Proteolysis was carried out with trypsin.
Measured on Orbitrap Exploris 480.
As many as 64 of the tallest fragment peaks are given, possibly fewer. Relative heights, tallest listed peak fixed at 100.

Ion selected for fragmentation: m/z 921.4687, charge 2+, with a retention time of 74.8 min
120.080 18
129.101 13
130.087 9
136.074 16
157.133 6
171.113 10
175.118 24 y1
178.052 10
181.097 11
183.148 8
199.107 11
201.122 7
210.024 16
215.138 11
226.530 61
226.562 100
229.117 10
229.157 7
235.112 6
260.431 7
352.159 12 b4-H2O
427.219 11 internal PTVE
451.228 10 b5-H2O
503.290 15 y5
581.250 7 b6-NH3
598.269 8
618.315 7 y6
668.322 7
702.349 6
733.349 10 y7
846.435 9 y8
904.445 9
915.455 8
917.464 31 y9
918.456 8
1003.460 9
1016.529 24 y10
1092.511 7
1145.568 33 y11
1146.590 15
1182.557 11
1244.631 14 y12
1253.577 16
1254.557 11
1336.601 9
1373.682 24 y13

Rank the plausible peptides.
GNPTVEVEVALDDGSLAR [99%]

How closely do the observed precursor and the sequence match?
The calculated value is m/z 921.4656, and the resulting error is +3.4 ppm.

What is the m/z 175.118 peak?
That's y1 at m/z 175.118, in other words the last residue (R), charge 1+.

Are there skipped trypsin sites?
Zero.

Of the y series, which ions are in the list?
y1, y5, y6, y7, y8, y9, y10, y11, y12 and y13.